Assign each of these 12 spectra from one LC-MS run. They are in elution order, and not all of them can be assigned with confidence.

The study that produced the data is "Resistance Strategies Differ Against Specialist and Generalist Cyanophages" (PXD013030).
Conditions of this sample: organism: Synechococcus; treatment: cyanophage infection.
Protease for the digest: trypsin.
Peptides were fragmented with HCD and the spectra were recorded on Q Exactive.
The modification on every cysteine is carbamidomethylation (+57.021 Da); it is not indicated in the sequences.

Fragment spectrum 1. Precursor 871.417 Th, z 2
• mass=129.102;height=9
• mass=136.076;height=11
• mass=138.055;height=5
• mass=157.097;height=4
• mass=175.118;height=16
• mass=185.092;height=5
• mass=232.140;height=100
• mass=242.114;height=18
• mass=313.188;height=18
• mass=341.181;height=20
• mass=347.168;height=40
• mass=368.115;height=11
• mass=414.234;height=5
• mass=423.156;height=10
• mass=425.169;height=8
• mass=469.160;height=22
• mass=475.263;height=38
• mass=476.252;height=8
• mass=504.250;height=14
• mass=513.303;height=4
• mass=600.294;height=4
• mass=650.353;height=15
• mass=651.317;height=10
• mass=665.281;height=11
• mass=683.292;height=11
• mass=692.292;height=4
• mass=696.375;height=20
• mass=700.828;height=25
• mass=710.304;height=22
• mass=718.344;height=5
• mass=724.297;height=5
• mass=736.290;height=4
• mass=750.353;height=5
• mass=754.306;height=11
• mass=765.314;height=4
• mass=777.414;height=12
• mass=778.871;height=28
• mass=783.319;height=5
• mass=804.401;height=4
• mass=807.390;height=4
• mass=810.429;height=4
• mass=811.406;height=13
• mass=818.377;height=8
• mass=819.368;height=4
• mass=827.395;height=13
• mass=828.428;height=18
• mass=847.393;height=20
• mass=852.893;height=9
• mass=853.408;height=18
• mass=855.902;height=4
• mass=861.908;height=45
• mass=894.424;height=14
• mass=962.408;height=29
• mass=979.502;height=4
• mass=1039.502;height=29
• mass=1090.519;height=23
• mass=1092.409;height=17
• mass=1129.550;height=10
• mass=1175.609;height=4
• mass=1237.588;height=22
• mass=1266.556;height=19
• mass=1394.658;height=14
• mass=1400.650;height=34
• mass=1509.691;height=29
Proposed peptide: SPGVYFKDEQDKN(+0.98)GR at M+1
P(correct): 90%
Order not shown by the fragments: Q10-D11
Fragment assignments:
136.076	Y immonium
157.097	a2
175.118	y1
185.092	b2
232.140	y2
242.114	b3
313.188	a4
341.181	b4
347.168	y3
475.263	y4
476.252	a5
504.250	b5
651.317	b6
700.828	y11++
718.344	y6
750.353	y12++
778.871	y13++
818.377	y14-H2O++
827.395	y14++
847.393	y7
861.908	parent-H2O++
894.424	b8
962.408	y8
1090.519	y9
1237.588	y10
1266.556	b11
1394.658	b12
1400.650	y11
1509.691	b13

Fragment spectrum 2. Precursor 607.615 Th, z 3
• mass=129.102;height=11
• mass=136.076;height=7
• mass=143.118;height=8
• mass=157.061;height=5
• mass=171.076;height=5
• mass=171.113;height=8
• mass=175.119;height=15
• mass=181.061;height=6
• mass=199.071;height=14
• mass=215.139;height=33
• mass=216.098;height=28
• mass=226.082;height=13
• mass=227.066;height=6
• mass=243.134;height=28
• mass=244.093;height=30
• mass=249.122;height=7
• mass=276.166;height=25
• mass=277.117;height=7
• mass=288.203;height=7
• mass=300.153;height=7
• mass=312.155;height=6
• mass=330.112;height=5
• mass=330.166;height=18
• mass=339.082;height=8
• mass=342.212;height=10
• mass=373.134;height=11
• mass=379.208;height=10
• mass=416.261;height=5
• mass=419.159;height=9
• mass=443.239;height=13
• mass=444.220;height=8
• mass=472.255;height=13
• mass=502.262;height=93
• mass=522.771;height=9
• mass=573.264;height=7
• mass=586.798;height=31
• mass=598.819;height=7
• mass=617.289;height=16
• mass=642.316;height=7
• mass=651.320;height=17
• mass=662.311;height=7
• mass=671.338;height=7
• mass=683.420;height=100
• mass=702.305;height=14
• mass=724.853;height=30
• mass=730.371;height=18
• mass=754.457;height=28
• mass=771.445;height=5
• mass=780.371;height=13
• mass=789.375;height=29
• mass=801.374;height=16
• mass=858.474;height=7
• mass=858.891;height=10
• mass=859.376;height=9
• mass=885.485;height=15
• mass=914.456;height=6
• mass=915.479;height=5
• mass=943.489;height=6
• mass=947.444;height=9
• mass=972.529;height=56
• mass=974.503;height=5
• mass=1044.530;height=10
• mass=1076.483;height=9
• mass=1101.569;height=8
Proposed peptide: unidentified

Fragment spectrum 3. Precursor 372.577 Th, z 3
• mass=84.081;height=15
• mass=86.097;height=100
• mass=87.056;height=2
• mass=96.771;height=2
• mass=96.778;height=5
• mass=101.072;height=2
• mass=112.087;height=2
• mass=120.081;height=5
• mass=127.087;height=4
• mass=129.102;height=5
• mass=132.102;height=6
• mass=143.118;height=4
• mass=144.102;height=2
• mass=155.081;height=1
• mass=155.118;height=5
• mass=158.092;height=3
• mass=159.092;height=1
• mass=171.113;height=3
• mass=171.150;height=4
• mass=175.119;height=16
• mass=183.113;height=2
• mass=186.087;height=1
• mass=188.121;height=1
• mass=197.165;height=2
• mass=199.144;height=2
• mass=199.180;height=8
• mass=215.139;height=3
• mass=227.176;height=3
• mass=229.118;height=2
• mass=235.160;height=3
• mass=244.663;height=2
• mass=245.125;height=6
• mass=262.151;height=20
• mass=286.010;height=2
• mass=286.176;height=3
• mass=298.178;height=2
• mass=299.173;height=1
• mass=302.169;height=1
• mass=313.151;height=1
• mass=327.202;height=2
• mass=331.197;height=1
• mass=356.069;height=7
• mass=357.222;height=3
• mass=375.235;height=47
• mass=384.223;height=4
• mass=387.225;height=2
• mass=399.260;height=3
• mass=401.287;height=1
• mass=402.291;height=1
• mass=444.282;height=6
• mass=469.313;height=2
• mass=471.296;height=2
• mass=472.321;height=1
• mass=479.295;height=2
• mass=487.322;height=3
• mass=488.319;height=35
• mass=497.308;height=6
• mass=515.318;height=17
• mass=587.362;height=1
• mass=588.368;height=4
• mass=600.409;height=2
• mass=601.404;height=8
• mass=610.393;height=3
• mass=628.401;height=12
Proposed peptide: NLIATLLLSR at M+2
P(correct): 85%
Alternatives: N(+0.98)LIATLLLSR at M+1 [5%]
Order not shown by the fragments: N1-T5
Fragment assignments (top candidate):
86.097	L/I immonium
87.056	a1
112.087	R-NH3 immonium
158.092	y1-NH3
175.119	y1
188.121	y3++
199.180	internal-LI-CO
215.139	internal-TL
227.176	internal-LI
244.663	y4++
245.125	y2-NH3
262.151	y2
286.176	internal-IAT
357.222	y3-H2O
375.235	y3
399.260	internal-LIAT
471.296	y4-NH3
488.319	y4
601.404	y5

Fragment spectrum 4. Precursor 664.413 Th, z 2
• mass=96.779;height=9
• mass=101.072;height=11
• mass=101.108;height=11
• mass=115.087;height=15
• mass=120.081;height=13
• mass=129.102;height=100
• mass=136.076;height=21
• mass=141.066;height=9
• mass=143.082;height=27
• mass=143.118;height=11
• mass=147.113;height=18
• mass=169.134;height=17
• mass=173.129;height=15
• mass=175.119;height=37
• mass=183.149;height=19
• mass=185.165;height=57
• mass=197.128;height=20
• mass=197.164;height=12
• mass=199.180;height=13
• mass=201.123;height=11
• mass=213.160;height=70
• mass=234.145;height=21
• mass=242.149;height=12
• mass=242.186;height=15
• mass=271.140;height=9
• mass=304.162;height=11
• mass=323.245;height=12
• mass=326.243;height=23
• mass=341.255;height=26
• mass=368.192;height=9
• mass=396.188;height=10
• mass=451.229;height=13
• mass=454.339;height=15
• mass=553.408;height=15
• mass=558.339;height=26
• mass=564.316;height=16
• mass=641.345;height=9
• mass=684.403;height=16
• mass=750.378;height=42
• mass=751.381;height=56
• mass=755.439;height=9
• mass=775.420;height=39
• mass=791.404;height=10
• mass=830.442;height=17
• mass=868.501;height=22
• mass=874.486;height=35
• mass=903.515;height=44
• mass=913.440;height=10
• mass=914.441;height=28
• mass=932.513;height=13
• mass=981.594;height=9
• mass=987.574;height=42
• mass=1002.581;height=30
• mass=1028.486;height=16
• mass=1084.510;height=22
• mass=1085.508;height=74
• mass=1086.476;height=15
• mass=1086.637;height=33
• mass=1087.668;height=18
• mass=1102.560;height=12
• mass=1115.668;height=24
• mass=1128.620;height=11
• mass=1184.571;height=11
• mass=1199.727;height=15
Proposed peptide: KLVIVAEEVLSK
P(correct): 99%
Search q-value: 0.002
Order not shown by the fragments: A6-V9
Fragment assignments:
101.108	a1
129.102	y1-H2O
147.113	y1
234.145	y2
242.186	b2
323.245	b3-H2O
326.243	internal-LVI
341.255	b3
454.339	b4
553.408	b5
775.420	y7
874.486	y8
981.594	b9
987.574	y9
1086.637	y10
1199.727	y11

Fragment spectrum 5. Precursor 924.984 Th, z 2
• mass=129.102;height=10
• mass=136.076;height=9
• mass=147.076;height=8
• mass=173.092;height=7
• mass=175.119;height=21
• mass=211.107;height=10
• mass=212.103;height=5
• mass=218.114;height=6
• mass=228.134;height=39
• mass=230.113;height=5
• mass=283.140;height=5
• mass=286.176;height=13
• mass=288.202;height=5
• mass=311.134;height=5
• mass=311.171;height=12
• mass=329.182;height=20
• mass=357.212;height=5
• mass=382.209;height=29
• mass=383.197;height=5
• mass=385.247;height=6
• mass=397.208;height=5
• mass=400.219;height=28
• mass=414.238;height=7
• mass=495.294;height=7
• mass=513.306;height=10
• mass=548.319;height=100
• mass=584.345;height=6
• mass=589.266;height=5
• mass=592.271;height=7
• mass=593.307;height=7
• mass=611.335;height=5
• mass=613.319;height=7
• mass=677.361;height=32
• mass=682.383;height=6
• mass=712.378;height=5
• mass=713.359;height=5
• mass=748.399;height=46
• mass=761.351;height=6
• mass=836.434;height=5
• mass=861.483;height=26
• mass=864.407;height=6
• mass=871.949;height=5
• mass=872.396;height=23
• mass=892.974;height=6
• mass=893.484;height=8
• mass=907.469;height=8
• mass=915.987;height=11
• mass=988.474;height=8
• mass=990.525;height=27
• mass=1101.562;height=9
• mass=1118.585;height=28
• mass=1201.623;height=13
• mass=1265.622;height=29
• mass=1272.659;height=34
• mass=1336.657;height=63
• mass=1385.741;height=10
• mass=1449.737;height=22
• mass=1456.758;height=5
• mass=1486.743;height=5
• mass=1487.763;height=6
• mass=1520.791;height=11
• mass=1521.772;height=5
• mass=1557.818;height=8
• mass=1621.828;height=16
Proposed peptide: unidentified

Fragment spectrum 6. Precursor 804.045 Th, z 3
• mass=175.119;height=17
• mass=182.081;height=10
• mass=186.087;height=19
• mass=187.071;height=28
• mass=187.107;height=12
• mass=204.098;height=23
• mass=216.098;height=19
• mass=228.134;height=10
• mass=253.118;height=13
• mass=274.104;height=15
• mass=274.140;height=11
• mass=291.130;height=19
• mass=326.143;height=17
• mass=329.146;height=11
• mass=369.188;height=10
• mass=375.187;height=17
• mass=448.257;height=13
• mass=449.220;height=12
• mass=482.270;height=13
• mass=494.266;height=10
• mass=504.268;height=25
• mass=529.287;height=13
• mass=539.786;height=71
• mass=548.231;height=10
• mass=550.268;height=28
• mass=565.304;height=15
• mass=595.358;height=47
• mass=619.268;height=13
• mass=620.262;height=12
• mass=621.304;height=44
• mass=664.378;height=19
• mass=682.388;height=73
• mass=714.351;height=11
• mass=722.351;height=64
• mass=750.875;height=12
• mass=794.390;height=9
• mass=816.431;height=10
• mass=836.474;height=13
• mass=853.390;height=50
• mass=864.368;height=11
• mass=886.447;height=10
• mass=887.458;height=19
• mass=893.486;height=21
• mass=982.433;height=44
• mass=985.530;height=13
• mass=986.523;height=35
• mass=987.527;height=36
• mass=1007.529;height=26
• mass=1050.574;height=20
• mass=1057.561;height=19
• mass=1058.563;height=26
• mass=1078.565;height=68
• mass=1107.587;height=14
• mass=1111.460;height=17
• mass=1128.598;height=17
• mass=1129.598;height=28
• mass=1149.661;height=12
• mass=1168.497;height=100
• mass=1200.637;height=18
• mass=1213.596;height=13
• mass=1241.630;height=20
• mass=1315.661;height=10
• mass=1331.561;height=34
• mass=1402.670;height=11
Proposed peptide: none found

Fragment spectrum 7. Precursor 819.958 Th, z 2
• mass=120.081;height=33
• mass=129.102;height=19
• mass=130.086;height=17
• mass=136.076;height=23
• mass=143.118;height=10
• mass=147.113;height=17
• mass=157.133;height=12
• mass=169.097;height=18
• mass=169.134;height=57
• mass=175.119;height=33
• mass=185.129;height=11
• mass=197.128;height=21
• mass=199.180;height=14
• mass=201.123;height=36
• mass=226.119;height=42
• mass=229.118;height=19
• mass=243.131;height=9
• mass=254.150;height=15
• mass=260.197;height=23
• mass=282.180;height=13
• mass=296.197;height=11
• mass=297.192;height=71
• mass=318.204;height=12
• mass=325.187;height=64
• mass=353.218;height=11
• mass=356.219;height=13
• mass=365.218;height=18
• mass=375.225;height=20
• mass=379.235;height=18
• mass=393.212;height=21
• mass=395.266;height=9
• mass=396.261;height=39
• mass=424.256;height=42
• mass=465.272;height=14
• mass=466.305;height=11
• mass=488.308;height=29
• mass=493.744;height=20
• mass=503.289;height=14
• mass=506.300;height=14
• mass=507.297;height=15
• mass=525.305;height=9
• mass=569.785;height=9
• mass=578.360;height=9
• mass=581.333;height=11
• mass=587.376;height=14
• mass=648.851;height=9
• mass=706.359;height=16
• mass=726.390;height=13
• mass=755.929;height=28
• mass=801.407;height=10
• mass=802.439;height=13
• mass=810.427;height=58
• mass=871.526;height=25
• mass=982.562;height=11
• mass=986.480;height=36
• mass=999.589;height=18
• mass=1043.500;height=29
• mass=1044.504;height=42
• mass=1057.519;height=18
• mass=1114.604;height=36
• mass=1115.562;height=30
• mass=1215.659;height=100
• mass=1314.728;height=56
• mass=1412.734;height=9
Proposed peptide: none found

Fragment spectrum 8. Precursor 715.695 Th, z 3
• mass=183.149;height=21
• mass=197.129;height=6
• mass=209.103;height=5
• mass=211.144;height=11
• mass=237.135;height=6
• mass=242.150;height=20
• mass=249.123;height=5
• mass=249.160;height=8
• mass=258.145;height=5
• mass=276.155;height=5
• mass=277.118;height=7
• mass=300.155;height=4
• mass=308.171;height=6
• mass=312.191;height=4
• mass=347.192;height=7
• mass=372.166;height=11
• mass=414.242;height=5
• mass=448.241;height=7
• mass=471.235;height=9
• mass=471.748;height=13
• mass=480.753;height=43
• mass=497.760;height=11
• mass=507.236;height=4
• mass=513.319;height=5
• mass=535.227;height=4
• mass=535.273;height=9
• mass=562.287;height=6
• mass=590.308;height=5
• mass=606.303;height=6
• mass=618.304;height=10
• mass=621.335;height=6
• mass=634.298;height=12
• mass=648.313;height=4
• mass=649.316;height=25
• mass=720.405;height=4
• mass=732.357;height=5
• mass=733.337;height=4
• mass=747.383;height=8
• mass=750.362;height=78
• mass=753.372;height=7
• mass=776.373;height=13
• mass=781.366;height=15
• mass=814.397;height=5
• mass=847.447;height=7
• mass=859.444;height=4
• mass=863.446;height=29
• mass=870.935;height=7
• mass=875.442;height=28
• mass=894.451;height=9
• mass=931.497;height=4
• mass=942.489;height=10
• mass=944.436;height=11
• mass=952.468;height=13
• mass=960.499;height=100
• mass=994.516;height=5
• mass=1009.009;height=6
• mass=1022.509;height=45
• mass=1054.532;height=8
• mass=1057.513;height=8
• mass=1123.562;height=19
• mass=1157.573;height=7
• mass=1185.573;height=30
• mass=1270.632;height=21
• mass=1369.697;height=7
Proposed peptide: no reliable match

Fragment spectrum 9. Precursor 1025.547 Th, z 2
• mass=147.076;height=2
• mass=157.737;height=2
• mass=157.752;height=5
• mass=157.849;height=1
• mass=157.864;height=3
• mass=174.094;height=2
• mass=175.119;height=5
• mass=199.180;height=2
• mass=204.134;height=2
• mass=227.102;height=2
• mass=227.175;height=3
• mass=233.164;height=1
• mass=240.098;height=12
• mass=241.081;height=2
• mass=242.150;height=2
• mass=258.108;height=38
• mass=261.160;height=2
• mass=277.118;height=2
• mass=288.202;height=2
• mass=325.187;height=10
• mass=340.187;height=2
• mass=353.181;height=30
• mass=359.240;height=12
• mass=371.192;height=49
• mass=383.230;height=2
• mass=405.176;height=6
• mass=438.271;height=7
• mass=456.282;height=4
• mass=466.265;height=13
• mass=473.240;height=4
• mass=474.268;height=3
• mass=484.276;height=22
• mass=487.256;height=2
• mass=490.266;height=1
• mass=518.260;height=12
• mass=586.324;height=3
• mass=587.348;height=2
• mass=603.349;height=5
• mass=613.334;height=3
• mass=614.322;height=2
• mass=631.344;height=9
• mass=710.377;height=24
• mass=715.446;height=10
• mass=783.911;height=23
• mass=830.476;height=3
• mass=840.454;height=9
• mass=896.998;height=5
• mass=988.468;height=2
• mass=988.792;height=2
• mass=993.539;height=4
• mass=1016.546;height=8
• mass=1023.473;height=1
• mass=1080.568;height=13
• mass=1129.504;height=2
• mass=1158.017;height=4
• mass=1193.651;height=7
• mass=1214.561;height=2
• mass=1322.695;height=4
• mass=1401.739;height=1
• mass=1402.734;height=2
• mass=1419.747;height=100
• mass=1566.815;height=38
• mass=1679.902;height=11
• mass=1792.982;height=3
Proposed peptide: unassigned

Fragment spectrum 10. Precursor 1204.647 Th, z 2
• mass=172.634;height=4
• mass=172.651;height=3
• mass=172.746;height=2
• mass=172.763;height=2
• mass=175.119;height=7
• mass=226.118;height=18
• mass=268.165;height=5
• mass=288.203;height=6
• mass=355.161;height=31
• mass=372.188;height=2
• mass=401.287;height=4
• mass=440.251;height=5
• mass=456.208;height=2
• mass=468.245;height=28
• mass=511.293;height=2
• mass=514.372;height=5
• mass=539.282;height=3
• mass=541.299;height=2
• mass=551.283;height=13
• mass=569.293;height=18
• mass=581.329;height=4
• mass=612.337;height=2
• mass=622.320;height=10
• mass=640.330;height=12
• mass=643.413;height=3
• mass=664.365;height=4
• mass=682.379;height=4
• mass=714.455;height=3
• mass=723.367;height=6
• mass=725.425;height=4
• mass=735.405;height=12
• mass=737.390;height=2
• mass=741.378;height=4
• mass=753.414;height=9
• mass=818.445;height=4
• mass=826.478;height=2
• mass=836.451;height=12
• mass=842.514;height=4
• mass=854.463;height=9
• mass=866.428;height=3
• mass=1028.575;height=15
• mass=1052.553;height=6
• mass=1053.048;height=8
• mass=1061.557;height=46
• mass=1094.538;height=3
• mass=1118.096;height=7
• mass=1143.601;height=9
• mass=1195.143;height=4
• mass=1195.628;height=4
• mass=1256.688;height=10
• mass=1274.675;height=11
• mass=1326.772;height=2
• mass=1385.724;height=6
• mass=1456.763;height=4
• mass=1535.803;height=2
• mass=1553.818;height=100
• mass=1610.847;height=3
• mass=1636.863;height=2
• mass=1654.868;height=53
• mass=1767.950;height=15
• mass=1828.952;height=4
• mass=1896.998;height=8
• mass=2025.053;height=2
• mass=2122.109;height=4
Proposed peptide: ATLPQEITPADLDAEKAELLLR at M+1
P(correct): 90%
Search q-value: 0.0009
Order not shown by the fragments: A1-T2, P9-K16
Fragment assignments:
175.119	y1
268.165	b3-H2O
288.203	y2
355.161	internal-PQE
401.287	y3
440.251	internal-TLPQ
468.245	internal-LPQE
511.293	b5
514.372	y4
569.293	internal-PQEIT
612.337	a6
622.320	b6-H2O
640.330	b6
643.413	y5
714.455	y6
735.405	b7-H2O
753.414	b7
836.451	b8-H2O
854.463	b8
1052.553	y19-H2O++
1053.048	y19-NH3++
1061.557	y19++
1118.096	y20++
1195.143	parent-H2O++
1195.628	parent-NH3++
1636.863	y15-H2O
1767.950	y16
1896.998	y17
2025.053	y18
2122.109	y19

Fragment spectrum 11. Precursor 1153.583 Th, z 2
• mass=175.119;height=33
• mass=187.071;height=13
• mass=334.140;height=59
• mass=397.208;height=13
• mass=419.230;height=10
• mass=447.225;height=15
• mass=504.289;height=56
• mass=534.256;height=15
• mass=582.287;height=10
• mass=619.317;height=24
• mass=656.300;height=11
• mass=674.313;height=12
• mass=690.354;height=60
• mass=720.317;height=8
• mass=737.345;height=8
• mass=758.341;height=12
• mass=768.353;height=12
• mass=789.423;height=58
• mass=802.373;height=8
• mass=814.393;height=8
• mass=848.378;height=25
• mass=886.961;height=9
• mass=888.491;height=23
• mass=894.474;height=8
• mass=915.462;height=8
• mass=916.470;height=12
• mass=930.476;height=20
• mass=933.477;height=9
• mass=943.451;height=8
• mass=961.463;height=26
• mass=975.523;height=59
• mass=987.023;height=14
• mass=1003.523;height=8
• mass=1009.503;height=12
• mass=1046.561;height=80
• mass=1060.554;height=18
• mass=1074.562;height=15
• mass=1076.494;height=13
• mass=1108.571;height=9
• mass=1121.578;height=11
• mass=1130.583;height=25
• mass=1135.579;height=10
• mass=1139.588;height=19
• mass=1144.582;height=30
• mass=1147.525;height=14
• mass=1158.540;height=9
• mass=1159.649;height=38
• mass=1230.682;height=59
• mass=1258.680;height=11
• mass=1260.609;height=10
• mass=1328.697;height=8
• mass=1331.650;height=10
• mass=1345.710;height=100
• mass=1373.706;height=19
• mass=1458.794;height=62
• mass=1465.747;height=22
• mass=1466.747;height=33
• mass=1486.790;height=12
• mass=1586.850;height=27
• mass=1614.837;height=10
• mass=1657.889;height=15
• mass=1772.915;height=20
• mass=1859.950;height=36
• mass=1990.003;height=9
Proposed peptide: GEFLSPGQIDALGAM(+15.99)VAESNKR
P(correct): 25%
Alternatives: GEFLSP(+15.99)GQIDALGAMVAESNKR [10%]
Fragment assignments (top candidate):
175.119	y1
187.071	b2
334.140	b3
419.230	a4
447.225	b4
504.289	y4
534.256	b5
582.287	internal-PGQIDA
886.961	y17++
930.476	y18++
987.023	y19++
1003.523	y9-H2O
1060.554	y20++
1121.578	parent-CH4SO++
1144.582	parent-H2O++
1772.915	y17
1859.950	y18

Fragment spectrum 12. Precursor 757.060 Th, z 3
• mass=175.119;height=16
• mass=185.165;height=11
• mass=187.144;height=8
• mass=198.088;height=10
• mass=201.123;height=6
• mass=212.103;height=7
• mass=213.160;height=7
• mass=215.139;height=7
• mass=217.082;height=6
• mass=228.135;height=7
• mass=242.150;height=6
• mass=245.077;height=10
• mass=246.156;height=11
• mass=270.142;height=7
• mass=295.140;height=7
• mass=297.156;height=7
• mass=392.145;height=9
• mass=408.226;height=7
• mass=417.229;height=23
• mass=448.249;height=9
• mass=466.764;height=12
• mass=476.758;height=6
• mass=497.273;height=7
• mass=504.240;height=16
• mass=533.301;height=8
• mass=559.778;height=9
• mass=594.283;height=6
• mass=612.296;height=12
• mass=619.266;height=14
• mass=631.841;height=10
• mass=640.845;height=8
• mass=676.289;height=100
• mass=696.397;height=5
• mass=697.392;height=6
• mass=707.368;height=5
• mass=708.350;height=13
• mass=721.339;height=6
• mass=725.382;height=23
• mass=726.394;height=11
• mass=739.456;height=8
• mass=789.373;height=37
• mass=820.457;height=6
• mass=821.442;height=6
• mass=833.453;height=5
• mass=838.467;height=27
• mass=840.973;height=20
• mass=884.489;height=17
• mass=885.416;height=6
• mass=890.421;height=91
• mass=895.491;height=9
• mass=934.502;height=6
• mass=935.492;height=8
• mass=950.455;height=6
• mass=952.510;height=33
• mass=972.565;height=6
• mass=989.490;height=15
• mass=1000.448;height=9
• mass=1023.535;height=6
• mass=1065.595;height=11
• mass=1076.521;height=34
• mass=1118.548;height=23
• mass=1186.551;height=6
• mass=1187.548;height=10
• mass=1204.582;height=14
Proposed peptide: none found